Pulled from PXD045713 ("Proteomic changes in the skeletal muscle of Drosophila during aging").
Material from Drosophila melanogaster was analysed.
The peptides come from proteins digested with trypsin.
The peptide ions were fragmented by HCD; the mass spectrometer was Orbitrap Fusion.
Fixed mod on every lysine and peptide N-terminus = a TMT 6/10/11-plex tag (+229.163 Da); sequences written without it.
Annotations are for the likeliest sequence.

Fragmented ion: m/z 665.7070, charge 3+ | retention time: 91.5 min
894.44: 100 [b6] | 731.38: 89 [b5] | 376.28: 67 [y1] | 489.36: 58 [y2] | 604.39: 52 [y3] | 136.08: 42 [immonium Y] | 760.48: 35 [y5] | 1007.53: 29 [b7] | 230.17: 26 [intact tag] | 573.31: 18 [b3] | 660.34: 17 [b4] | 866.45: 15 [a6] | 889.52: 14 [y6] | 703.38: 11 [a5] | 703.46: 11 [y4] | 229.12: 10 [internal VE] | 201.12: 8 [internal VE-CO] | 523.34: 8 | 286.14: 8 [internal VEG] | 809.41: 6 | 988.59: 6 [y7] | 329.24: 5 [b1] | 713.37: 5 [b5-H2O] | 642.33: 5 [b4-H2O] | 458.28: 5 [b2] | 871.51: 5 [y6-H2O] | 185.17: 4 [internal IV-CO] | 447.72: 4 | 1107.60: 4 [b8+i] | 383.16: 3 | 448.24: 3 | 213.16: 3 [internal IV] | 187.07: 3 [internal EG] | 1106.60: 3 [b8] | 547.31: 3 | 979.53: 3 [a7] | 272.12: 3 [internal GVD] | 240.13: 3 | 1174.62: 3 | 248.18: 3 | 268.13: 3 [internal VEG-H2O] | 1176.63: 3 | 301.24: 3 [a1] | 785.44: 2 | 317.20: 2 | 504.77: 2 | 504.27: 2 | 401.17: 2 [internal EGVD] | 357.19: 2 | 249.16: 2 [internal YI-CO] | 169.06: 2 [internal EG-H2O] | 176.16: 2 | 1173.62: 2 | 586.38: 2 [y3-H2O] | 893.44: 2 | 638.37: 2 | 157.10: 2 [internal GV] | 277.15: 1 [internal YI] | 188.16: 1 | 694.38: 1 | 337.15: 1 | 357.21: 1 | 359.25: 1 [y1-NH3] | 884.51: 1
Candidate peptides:
1. VEDSAYIVEGVDIK - near certain
Modifications: only the fixed ones | Molecular formula: C84[13C]8H149N17[15N]2O29 | Precursor error: +0.7 ppm | Bonds covered: 13 of 13
Probable second peptide in the scan: SMVFDFK (2+), giving 448.24 b2, 523.34 y2, 547.31 b3, 638.37 y3, 694.38 b4, 785.44 y4, 809.41 b5, 884.51 y5